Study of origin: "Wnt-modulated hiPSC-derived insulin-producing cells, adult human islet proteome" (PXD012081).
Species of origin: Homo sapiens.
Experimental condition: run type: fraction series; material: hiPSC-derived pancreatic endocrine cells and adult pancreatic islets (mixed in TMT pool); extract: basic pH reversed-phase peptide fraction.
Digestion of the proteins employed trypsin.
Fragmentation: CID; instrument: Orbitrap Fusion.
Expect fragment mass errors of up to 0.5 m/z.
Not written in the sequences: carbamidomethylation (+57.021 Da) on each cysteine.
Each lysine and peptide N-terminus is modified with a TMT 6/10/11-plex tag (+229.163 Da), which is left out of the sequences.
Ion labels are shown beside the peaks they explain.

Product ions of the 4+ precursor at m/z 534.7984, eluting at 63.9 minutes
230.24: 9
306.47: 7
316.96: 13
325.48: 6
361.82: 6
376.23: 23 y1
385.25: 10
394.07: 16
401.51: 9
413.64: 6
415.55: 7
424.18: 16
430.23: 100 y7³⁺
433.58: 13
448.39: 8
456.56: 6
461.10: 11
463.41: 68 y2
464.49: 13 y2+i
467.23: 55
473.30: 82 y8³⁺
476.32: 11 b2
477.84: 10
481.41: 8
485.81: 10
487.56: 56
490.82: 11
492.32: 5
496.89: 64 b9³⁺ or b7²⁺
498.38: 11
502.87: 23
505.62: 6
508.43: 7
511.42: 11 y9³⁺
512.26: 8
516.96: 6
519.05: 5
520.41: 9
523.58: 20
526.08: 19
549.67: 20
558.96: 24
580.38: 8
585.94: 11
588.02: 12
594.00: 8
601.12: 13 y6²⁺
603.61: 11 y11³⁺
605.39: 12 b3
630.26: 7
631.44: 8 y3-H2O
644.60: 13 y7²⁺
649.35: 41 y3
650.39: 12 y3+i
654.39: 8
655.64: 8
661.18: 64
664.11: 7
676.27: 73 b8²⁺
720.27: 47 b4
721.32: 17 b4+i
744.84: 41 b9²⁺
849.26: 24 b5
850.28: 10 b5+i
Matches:
#1 VFEDESGKHWSK: 99%
Formula: C89[13C]12H153N20[15N]3O27 | Intensity explained: 54% | Cleavages seen: 10 of 11 | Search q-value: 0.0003 | Organism: Homo sapiens | Residues whose order the peaks leave open: G7-K8